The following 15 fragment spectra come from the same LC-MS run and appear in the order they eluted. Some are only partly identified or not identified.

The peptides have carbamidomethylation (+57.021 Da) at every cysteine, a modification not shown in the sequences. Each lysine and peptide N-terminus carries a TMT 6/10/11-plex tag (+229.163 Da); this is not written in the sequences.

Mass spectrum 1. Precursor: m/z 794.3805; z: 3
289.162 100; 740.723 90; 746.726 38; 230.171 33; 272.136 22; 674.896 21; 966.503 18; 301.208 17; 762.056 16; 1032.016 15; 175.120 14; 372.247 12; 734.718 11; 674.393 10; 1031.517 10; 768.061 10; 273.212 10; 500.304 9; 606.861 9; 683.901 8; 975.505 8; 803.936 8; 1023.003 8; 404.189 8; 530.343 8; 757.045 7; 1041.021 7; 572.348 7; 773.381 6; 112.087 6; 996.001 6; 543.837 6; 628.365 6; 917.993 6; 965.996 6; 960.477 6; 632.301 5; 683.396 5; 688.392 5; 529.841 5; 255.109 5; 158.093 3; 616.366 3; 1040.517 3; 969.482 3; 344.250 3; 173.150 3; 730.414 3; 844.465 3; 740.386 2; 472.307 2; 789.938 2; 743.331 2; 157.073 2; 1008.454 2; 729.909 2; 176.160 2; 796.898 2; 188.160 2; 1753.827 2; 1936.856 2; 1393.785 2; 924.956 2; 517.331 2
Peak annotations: 112.087 [Imm-R-NH3] | 158.093 [y1-NH3+] | 175.120 [y1+] | 230.171 [cleaved tag] | 272.136 [y2-NH3+] | 273.212 [a1+] | 289.162 [y2+] | 301.208 [b1+] | 344.250 [a2+] | 372.247 [b2+] | 404.189 [y3+] | 472.307 [a3+] | 500.304 [b3+] | 543.837 [b6++] | 572.348 [b7++] | 606.861 [b8-H3PO4++] | 628.365 [b4+] | 632.301 [y5+] | 688.392 [b9-H3PO4++] | 743.331 [y6-H2O+] | 924.956 [b12++]
What it could be:
#1 AAQQTKGS[+79.9663]YM[+15.9949]EVEDNR 98%
Mods: phosphorylation on S8 and oxidation on M10 | Chemical formula: C90[13C]8H160N25[15N]2O37PS | Source protein: Aquaporin-4 (Aqp4, P55088) | Position in protein: 269-284 | Order not fixed by the main ion series: T5-K6, S8-E11

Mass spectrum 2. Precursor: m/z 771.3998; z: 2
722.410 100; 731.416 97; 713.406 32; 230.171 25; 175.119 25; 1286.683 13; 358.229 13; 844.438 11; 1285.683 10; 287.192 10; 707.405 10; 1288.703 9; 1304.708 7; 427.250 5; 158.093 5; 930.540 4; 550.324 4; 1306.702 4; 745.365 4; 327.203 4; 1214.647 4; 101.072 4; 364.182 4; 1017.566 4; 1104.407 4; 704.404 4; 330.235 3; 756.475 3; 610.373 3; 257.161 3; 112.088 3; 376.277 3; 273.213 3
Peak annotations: 101.072 [Imm-Q] | 112.088 [Imm-R-NH3] | 158.093 [y1-NH3+] | 175.119 [y1+] | 230.171 [cleaved tag] | 257.161 [y2-NH3+] | 287.192 [b1+] | 327.203 [int VVQ] | 330.235 [a2+] | 358.229 [b2+] | 427.250 [b3-H3PO4+] | 722.410 [precursor-H3PO4++] | 745.365 [b7-H3PO4+] | 756.475 [y7+] | 844.438 [b8-H3PO4+] | 930.540 [y9+] | 1017.566 [y10+]
What it could be:
#1 GAS[+79.9663]SSSGVVVQVR 98%
Mods: phosphorylation on S3 | Chemical formula: C58[13C]4H110N18[15N]O24P | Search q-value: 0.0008 | Source protein: Protein stum homolog (Stum, Q0VBF8) | Position in protein: 24-36 | Order not fixed by the main ion series: G7-V12

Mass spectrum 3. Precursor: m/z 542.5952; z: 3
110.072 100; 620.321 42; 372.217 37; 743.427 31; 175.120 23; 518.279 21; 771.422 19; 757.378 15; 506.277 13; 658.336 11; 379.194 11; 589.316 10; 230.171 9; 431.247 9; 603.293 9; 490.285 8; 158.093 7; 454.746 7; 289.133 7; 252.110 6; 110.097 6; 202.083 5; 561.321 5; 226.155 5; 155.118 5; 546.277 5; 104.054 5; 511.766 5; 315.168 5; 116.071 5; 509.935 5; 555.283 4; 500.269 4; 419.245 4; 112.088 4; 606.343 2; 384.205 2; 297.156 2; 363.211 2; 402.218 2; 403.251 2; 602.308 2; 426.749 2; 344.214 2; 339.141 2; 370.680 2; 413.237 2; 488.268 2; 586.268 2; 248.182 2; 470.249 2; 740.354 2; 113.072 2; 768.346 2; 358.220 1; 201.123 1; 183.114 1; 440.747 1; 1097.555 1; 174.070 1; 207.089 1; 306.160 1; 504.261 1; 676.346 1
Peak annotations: 104.054 [Imm-M] | 110.072 [Imm-H] | 112.088 [Imm-R-NH3] | 158.093 [y1-NH3+] | 175.120 [y1+] | 183.114 [int SL-H2O] | 201.123 [int SL] | 202.083 [int NS] | 230.171 [cleaved tag] | 252.110 [int HN] | 289.133 [y2-NH3+] | 297.156 [int NSL-H2O] | 306.160 [y2+] | 315.168 [int NSL] | 339.141 [int HNS] | 344.214 [b2+] | 370.680 [y6-NH3++] | 379.194 [y6++] | 402.218 [y3-NH3+] | 403.251 [a3+] | 413.237 [b3-H2O+] | 419.245 [y3+] | 431.247 [b3+] | 454.746 [b8-H3PO4++] | 470.249 [y8-H3PO4++] | 488.268 [y4-H2O+] | 490.285 [a4+] | 500.269 [b4-H2O+] | 506.277 [y4+] | 509.935 [precursor-H3PO4+++] | 511.766 [b9-H3PO4++] | 518.279 [b4+] | 555.283 [b10-H3PO4++] | 561.321 [a5+] | 589.316 [b5+] | 602.308 [y5-H2O+] | 603.293 [y5-NH3+] | 620.321 [y5+] | 658.336 [b6-H3PO4+] | 740.354 [y6-NH3+] | 757.378 [y6+] | 771.422 [b7-H3PO4+] | 1097.555 [y10-H3PO4+]
What it could be:
#1 GGSSAS[+79.9663]LHNSLMR 99%
Mods: phosphorylation on S6 | Chemical formula: C60[13C]4H110N20[15N]O24PS | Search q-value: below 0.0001 | Source protein: Sodium/potassium/calcium exchanger 2 (Slc24a2, Q8BUN9) | Position in protein: 332-344 | Order not fixed by the main ion series: G1-G2, S6-L7

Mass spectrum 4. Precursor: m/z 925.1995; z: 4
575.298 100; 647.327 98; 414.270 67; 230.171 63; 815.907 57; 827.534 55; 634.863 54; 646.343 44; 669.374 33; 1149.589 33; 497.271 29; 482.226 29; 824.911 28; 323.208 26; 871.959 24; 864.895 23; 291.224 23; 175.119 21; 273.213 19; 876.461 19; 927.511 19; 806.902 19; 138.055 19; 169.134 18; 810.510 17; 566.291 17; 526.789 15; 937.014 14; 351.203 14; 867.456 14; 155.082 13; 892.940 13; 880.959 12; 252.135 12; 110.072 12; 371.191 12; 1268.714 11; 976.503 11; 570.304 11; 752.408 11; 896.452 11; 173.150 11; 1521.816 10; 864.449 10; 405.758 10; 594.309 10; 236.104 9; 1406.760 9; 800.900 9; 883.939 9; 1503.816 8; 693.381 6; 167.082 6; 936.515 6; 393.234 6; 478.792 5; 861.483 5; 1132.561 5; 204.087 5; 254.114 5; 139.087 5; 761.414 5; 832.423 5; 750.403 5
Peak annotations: 155.082 [int PG] | 175.119 [y1+] | 230.171 [cleaved tag] | 252.135 [int PGP] | 351.203 [int PGPV] | 393.234 [b1+] | 405.758 [y5-NH3++] | 414.270 [y5++] | 478.792 [y6++] | 482.226 [int PPATD] | 497.271 [b8++] | 575.298 [b10-H3PO4++] | 594.309 [b4+] | 634.863 [y9++] | 669.374 [y10-H3PO4++] | 693.381 [b5+] | 750.403 [b6+] | 761.414 [y12-H3PO4++] | 810.510 [y5-NH3+] | 815.907 [b15-H3PO4++] | 827.534 [y5+] | 864.895 [b15++] | 892.940 [b17-H3PO4++] | 936.515 [y16-H3PO4++] | 976.503 [b8-NH3+] | 1149.589 [b10-H3PO4+] | 1268.714 [y9+] | 1521.816 [y12-H3PO4+]
What it could be:
#1 YGGSVGSRSS[+79.9663]PPATDPGPVPSS[+79.9663]PSQEPPTKR 75%
#2 YGGSVGSRS[+79.9663]SPPATDPGPVPSS[+79.9663]PSQEPPTKR 10%
#3 another sequence or form 15%
Too few site-determining ions to place the modification firmly.
Source protein: UBX domain-containing protein 1 (Ubxn1, Q922Y1) | Position in protein: 179-209

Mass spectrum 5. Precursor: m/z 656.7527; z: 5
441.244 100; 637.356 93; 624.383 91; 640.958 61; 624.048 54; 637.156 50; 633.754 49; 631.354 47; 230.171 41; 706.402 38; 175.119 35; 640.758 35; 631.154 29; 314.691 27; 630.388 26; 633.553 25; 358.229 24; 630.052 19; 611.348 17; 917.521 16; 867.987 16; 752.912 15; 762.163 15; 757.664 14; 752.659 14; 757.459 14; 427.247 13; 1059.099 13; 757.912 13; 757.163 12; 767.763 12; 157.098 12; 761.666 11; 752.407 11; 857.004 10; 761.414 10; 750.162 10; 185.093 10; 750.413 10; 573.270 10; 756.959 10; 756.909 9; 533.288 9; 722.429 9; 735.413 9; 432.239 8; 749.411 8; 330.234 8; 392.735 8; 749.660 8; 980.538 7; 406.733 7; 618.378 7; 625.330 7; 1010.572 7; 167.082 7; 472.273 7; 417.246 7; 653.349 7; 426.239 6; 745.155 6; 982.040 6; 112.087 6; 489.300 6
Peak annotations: 112.087 [Imm-R-NH3] | 175.119 [y1+] | 230.171 [cleaved tag] | 314.691 [b5++] | 330.234 [a2+] | 358.229 [b2+] | 406.733 [b7++] | 417.246 [y3+] | 441.244 [b8-H3PO4++] | 472.273 [b4+] | 533.288 [b10-H3PO4++] | 573.270 [b10-H2O++] | 611.348 [b5-NH3+] | 625.330 [b12-H3PO4++] | 637.156 [precursor-H3PO4^5] | 637.356 [precursor-H3PO4^5 isotope] | 653.349 [precursor-NH3^5] | 706.402 [y14+++] | 735.413 [y15+++] | 767.763 [y16+++] | 867.987 [y10++] | 917.521 [y11++] | 1010.572 [y13++] | 1059.099 [y14++]
What it could be:
#1 AGGGRPSS[+79.9663]PSPSVVSEKEKEELER 95%
Mods: phosphorylation on S8 | Chemical formula: C128[13C]12H235N35[15N]3O49P | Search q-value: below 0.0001 | Source protein: Calcium-dependent secretion activator 1 (Cadps, Q80TJ1) | Position in protein: 82-105 | Order not fixed by the main ion series: A1-G2, P6-S7, S12-V13, S15-E21, L22-E23

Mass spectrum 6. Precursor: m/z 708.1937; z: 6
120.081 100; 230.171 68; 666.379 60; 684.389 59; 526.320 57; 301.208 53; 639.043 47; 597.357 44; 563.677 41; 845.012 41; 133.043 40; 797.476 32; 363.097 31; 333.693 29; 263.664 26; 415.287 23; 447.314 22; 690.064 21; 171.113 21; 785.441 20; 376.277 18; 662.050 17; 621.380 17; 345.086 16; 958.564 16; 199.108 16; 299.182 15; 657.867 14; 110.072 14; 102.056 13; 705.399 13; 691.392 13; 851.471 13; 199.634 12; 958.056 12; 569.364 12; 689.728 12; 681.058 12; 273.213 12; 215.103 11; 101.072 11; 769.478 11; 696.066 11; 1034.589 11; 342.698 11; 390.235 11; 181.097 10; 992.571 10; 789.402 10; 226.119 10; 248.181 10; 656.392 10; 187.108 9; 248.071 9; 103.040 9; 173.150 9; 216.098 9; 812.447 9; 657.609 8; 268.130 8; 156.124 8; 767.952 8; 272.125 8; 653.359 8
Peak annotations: 101.072 [Imm-Q] | 102.056 [Imm-E] | 120.081 [Imm-F] | 133.043 [Imm-C(cam)] | 171.113 [int PT-CO] | 181.097 [int PT-H2O] | 187.108 [int DV-CO] | 199.108 [int PT] | 215.103 [int DV] | 216.098 [int SQ] | 226.119 [int PQ] | 230.171 [cleaved tag] | 248.071 [int CS] | 272.125 [int VDG] | 273.213 [a1+] | 301.208 [b1+] | 345.086 [int CSD-H2O] | 363.097 [int CSD] | 376.277 [y1+] | 415.287 [int GK] | 447.314 [y2+] | 526.320 [b3+] | 563.677 [y9+++] | 569.364 [a4+] | 597.357 [b4+] | 639.043 [y11+++] | 656.392 [a5+] | 666.379 [b5-H2O+] | 684.389 [b5+] | 705.399 [y4+] | 769.478 [a6+] | 797.476 [b6+] | 845.012 [y9++] | 958.056 [y11++] | 958.564 [y11++ isotope] | 992.571 [y12-H3PO4++]
What it could be:
#1 APQASICSDVDGFPTSQATS[+79.9663]PEPGKKDEEAK 65%
#2 APQASICS[+79.9663]DVDGFPTSQATSPEPGKKDEEAK 20%
#3 another sequence or form 15%
Too few site-determining ions to place the modification firmly.

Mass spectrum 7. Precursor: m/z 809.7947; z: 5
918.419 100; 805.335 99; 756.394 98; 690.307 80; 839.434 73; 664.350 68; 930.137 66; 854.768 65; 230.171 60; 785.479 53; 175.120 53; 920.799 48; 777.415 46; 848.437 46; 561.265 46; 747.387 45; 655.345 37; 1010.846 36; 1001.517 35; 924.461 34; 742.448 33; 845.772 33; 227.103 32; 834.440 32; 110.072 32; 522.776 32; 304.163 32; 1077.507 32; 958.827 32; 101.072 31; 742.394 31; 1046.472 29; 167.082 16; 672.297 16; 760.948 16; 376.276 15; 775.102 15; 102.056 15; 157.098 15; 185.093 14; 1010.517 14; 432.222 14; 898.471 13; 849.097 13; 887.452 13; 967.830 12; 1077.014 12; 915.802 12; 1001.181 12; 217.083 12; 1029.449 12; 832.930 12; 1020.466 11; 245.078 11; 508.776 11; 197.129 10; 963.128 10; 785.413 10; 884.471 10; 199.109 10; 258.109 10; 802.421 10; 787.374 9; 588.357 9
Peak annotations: 101.072 [Imm-Q] | 102.056 [Imm-E] | 157.098 [int SP-CO] | 167.082 [int SP-H2O] | 175.120 [y1+] | 185.093 [int SP] | 197.129 [int PV] | 199.109 [int EP-CO] | 217.083 [int DE-CO] | 227.103 [int EP] | 230.171 [cleaved tag] | 245.078 [int DE] | 258.109 [int EQ] | 304.163 [y2+] | 432.222 [y3+] | 522.776 [b11++] | 561.265 [y4+] | 655.345 [b14-H2O++] | 664.350 [b14++] | 672.297 [y5-H2O+] | 690.307 [y5+] | 747.387 [b16-H2O++] | 756.394 [b16++] | 805.335 [y6+] | 839.434 [b18-H2O++] | 848.437 [b18++] | 918.419 [y7+] | 1020.466 [y17-H3PO4++] | 1029.449 [y8-NH3+] | 1046.472 [y8+] | 1077.014 [y18-H3PO4++]
What it could be:
#1 SGGGSGGGAARPVSPSPSVLS[+79.9663]EGRNEPELQLDEEQER 50%
#2 SGGGSGGGAARPVSPSPS[+79.9663]VLSEGRNEPELQLDEEQER 10%
#3 SGGGSGGGAARPVSPS[+79.9663]PSVLSEGRNEPELQLDEEQER 10%
#4 SGGGSGGGAARPVS[+79.9663]PSPSVLSEGRNEPELQLDEEQER 5%
#5 another sequence or form 25%
Too few site-determining ions to place the modification firmly.

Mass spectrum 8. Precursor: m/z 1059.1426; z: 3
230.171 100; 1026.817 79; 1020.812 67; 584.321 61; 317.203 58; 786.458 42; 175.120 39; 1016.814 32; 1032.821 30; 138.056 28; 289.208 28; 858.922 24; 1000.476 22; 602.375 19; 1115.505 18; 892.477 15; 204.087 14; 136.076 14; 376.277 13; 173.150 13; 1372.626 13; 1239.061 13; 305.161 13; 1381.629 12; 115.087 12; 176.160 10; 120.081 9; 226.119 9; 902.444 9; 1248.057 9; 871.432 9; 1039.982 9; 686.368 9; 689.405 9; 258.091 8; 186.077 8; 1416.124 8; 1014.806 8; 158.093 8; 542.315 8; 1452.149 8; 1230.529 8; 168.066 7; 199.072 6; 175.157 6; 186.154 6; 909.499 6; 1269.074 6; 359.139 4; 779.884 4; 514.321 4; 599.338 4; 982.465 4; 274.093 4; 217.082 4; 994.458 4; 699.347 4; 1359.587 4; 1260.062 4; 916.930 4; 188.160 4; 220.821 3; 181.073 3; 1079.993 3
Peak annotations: 120.081 [Imm-F] | 136.076 [Imm-Y] | 158.093 [y1-NH3+] | 175.120 [y1+] | 230.171 [cleaved tag] | 289.208 [a1+] | 305.161 [y2-NH3+] | 317.203 [b1+] | 514.321 [a3+] | 542.315 [b3+] | 584.321 [y4+] | 599.338 [b4+] | 686.368 [b5+] | 699.347 [y5+] | 858.922 [y12++] | 871.432 [y7+] | 902.444 [b7+] | 982.465 [y8-H2O+] | 994.458 [y15-H3PO4++] | 1000.476 [y8+] | 1115.505 [y9+] | 1230.529 [y10+]
What it could be:
#1 SPQGSSESTS[+79.9663]SDKEDDEATDYVFR 40%
#2 SPQGSSESTSS[+79.9663]DKEDDEATDYVFR 35%
#3 SPQGSSES[+79.9663]TSSDKEDDEATDYVFR 15%
#4 SPQGSSEST[+79.9663]SSDKEDDEATDYVFR 5%
Too few site-determining ions to place the modification firmly.
Source protein: Small G protein signaling modulator 1 (Sgsm1, Q8BPQ7) | Position in protein: 397-420

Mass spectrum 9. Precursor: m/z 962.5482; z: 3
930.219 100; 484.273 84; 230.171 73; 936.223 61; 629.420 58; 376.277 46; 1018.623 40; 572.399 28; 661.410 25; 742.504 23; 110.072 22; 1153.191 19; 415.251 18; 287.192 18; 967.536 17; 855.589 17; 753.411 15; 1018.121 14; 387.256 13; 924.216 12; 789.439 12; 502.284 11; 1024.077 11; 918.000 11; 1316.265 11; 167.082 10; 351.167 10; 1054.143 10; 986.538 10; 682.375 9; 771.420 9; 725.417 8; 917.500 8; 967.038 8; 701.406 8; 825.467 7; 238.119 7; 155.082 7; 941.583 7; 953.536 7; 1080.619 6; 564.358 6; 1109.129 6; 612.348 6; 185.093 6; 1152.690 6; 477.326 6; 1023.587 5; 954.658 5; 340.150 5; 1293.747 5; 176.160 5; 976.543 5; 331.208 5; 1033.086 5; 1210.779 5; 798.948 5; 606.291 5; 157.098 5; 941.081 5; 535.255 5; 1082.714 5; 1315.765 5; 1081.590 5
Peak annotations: 230.171 [cleaved tag] | 287.192 [b1+] | 376.277 [y1+] | 387.256 [a2+] | 415.251 [b2+] | 484.273 [b3-H3PO4+] | 572.399 [y3+] | 629.420 [y4+] | 682.375 [b5-H3PO4+] | 742.504 [y5+] | 753.411 [b6-H3PO4+] | 789.439 [b12-H3PO4++] | 825.467 [int PGPTKD] | 855.589 [y6+] | 917.500 [b15-H3PO4++] | 918.000 [b15-H3PO4++ isotope] | 941.081 [y14++] | 941.583 [y14++ isotope] | 954.658 [y7+] | 967.038 [b16-H3PO4++] | 967.536 [b16-H3PO4++ isotope] | 1018.121 [y16++] | 1082.714 [y9+] | 1152.690 [y19++] | 1210.779 [y10+]
What it could be:
#1 GQS[+79.9663]PTAPGPTKDQGAVLLGPVK 75%
#2 GQSPT[+79.9663]APGPTKDQGAVLLGPVK 25%
Too few site-determining ions to place the modification firmly.
Source protein: Microtubule-associated protein 6 (Map6, Q7TSJ2) | Position in protein: 630-651

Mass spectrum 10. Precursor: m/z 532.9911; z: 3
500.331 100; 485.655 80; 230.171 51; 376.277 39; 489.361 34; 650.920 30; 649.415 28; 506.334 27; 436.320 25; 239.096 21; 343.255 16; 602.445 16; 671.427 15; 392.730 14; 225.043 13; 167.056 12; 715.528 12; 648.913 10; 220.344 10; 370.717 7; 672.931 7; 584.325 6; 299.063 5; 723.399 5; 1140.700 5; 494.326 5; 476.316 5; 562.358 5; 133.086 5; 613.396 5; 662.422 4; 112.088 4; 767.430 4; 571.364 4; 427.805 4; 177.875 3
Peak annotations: 112.088 [Imm-R-NH3] | 230.171 [cleaved tag] | 343.255 [b1+] | 376.277 [y1+] | 392.730 [b5-H3PO4++] | 427.805 [y5-NH3++] | 436.320 [y5++] | 489.361 [y2+] | 500.331 [precursor-H3PO4+++] | 562.358 [b8-H3PO4++] | 602.445 [y3+] | 715.528 [y4+]
What it could be:
#1 ITS[+79.9663]DRLLIK 55%
#2 IT[+79.9663]SDRLLIK 40%
Too few site-determining ions to place the modification firmly.

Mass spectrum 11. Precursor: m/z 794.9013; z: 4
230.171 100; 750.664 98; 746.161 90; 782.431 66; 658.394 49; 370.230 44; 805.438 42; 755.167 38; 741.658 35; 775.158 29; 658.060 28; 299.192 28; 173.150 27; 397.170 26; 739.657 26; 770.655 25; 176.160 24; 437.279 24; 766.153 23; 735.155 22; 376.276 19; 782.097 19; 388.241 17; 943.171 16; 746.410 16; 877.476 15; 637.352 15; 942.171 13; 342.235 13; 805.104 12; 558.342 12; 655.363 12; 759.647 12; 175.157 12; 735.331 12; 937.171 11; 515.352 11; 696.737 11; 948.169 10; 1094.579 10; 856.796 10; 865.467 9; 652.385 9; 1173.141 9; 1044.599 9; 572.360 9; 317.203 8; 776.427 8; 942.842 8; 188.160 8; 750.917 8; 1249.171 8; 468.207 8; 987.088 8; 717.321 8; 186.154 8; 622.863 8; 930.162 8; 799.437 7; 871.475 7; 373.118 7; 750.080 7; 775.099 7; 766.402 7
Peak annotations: 230.171 [cleaved tag] | 370.230 [b2-H3PO4+] | 376.276 [y1+] | 397.170 [b1+] | 437.279 [y5++] | 468.207 [b2+] | 515.352 [y2-NH3+] | 558.342 [y7++] | 572.360 [y10+++] | 622.863 [y8++] | 658.060 [y12+++] | 658.394 [y12+++ isotope] | 735.331 [b5-H3PO4+] | 782.097 [y15+++]
What it could be:
#1 S[+79.9663]APTS[+79.9663]PCDQELKELENNIRK 65%
#2 S[+79.9663]APT[+79.9663]SPCDQELKELENNIRK 15%
#3 SAPT[+79.9663]S[+79.9663]PCDQELKELENNIRK 10%
Too few site-determining ions to place the modification firmly.
Source protein: Protein kinase C epsilon type (Prkce, P16054) | Position in protein: 346-365

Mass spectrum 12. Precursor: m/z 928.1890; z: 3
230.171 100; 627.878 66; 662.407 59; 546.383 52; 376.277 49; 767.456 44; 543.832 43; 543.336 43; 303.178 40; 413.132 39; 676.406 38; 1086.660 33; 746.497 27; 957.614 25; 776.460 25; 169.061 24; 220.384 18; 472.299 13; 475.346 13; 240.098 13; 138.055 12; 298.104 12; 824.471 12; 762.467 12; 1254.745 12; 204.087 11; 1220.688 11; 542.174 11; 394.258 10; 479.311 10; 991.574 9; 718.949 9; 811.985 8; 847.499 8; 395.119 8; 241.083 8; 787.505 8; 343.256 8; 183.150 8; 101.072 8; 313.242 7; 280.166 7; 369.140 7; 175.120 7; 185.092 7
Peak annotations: 230.171 [cleaved tag] | 376.277 [y1+] | 394.258 [b3++] | 475.346 [y2+] | 479.311 [b5++] | 543.832 [b6++] | 546.383 [y3+] | 627.878 [b8-H3PO4++] | 676.406 [b9-H3PO4++] | 746.497 [y5+] | 776.460 [b11-H3PO4++] | 787.505 [b3+] | 811.985 [b12-H3PO4++] | 847.499 [b13-H3PO4++] | 957.614 [b5+] | 991.574 [y7+] | 1086.660 [b6+] | 1220.688 [y10+] | 1254.745 [b8-H3PO4+]
What it could be:
#1 AKEVAEVS[+79.9663]PLSAANMSIAVK 99%
Mods: phosphorylation on S8 | Chemical formula: C111[13C]12H212N26[15N]3O38PS | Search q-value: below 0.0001 | Source protein: Voltage-dependent P/Q-type calcium channel subunit alpha-1A (Cacna1a, P97445) | Position in protein: 745-764 | Order not fixed by the main ion series: A1-E3, V4-A5, V7-L10, S11-A13, N14-M15, S16-I17

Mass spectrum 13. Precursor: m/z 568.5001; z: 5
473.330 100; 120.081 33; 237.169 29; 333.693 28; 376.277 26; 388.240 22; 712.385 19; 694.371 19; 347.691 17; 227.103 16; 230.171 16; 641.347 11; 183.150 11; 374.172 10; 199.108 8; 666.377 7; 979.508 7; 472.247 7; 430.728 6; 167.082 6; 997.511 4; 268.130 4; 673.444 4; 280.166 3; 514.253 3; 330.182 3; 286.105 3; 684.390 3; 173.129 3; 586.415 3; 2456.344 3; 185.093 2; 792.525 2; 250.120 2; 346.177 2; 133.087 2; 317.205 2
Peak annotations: 120.081 [Imm-F] | 167.082 [int PS-H2O] | 185.093 [int PS] | 199.108 [int PE-CO] | 227.103 [int PE] | 230.171 [cleaved tag] | 237.169 [y2++] | 317.205 [b1+] | 374.172 [int PEF] | 376.277 [y1+] | 388.240 [b2+] | 473.330 [y2+] | 514.253 [int PLSTD] | 586.415 [y3+] | 641.347 [b5-H2O+] | 673.444 [y4+] | 712.385 [b6-H2O+] | 997.511 [b9-H3PO4+]
What it could be:
#1 SAPSSAPST[+79.9663]PLSTDAPEFLSIPK 45%
#2 SAPSSAPS[+79.9663]TPLSTDAPEFLSIPK 15%
#3 SAPSSAPSTPLS[+79.9663]TDAPEFLSIPK 10%
#4 SAPSS[+79.9663]APSTPLSTDAPEFLSIPK 5%
#5 another sequence or form 25%
Too few site-determining ions to place the modification firmly.

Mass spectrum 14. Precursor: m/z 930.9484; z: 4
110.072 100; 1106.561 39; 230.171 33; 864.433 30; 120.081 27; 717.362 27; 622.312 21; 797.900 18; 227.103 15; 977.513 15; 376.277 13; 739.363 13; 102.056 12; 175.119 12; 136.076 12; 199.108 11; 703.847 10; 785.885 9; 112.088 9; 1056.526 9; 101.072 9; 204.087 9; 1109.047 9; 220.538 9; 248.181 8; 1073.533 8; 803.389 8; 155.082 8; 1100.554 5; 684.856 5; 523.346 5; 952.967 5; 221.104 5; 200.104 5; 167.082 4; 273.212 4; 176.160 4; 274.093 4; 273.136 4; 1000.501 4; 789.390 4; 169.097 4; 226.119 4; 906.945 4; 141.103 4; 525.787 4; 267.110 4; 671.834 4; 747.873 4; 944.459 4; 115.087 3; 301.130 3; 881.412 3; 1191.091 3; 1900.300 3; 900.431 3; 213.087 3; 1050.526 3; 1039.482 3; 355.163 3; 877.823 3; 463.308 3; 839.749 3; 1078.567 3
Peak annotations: 101.072 [Imm-Q] | 102.056 [Imm-E] | 110.072 [Imm-H] | 112.088 [Imm-R-NH3] | 120.081 [Imm-F] | 136.076 [Imm-Y] | 155.082 [int GP] | 175.119 [y1+] | 199.108 [int PE-CO] | 200.104 [int AQ] | 227.103 [int PE] | 230.171 [cleaved tag] | 267.110 [int EH] | 273.136 [int HY-CO] | 301.130 [int HY] | 355.163 [int PEQ] | 622.312 [b9++] | 684.856 [y14++] | 703.847 [b10++] | 717.362 [b5+] | 739.363 [b11++] | 789.390 [y16-NH3++] | 797.900 [y16++] | 803.389 [b12++] | 864.433 [b6+] | 881.412 [y17++] | 952.967 [y20-H3PO4++] | 977.513 [b7+] | 1039.482 [y11-NH3+] | 1056.526 [y11+] | 1073.533 [y22-H3PO4++] | 1078.567 [a8+] | 1106.561 [b8+] | 1109.047 [y23-H3PO4++]
What it could be:
#1 DSLGDFIEHYAQLGPSS[+79.9663]PEQLAAGAEEGGGPRR 80%
#2 DSLGDFIEHYAQLGPS[+79.9663]SPEQLAAGAEEGGGPRR 5%
Too few site-determining ions to place the modification firmly.
Source protein: Transcriptional regulator protein Pur-beta (Purb, O35295) | Position in protein: 97-129

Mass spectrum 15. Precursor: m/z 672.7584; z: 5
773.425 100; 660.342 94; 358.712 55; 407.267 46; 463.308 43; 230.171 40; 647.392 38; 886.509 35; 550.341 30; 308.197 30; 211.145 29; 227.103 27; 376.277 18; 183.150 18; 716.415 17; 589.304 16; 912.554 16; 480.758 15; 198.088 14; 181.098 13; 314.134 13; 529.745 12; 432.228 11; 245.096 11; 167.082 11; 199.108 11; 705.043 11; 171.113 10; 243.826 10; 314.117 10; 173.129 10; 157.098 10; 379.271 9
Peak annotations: 171.113 [int IG] | 181.098 [int PT-H2O] | 183.150 [int PL-CO] | 199.108 [int PT] | 211.145 [int PL] | 227.103 [int PE] | 230.171 [cleaved tag] | 245.096 [int PM[+15.9949]] | 308.197 [int PPL] | 314.134 [int SPE] | 358.712 [y5-H3PO4++] | 376.277 [y1+] | 407.267 [int PPLV] | 432.228 [y6-H3PO4++] | 463.308 [y2+] | 480.758 [y7-H3PO4++] | 529.745 [y7++] | 550.341 [y3+] | 589.304 [b3+] | 647.392 [y4+] | 660.342 [b4+] | 716.415 [y5-H3PO4+] | 773.425 [b5+] | 886.509 [b6+]
What it could be:
#1 ETEALLQSIGISPEPPLVPTPM[+15.9949]S[+79.9663]PSSK 90%
Mods: oxidation on M22 and phosphorylation on S23 | Chemical formula: C140[13C]8H246N31[15N]2O50PS | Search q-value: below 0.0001 | Source protein: Cytoplasmic dynein 1 intermediate chain 1 (Dync1i1, O88485) | Position in protein: 58-84 | Order not fixed by the main ion series: E1-E3, Q7-T20, P21-S23

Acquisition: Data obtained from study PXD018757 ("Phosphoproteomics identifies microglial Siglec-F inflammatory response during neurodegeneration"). Sample species: Mus musculus. Digestion protease: trypsin. Spectra were acquired by HCD fragmentation.